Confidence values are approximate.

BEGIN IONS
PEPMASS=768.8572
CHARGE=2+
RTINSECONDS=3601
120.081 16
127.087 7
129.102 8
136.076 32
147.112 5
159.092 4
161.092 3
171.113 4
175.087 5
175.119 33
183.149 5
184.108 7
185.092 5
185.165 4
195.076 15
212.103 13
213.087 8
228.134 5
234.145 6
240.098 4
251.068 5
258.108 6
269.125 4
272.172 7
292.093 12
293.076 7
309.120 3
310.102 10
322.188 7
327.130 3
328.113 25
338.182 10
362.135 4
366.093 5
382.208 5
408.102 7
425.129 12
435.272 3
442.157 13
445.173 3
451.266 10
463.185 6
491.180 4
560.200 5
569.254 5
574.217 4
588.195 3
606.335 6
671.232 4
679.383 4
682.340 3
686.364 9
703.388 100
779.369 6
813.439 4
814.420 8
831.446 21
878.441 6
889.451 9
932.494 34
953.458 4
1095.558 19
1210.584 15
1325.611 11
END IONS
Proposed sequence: NPDDYTQPGNLFR (confidence 0.99)
Modified residues: none; Chemical formula: C67H97N19O23; Theoretical neutral mass: 1535.7005 Da; Precursor mass error: -0.4 ppm; Intensity explained: 70%; Cleavages seen: 10 of 12; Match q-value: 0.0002; Protein's organism: Salpingoeca rosetta; Observed mass: 1535.700 Da; Residues whose order the peaks leave open: N1-P2, G9-N10
What each peak is:
imm(F) 120.081
imm(Y) 136.076
y1 175.119
a2 184.108
int(PD-CO) 185.092
b2-NH3 195.076
b2 212.103
int(PD) 213.087
int(NL) 228.134
int(PGN) 269.125
b3-H2O 309.120
b3-NH3 310.102
y2 322.188
b3 327.130
int(PDD) 328.113
int(PGNL) 382.208
b4-NH3 425.129
y3 435.272
b4 442.157
int(PDDY) 491.180
b5-NH3 588.195
y5 606.335
y6-NH3 686.364
y6 703.388
y7-NH3 814.420
y7 831.446
y8 932.494
y9 1095.558
y10 1210.584
y11 1325.611

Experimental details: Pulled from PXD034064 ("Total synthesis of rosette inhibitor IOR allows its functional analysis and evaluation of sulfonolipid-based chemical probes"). The digestion used trypsin.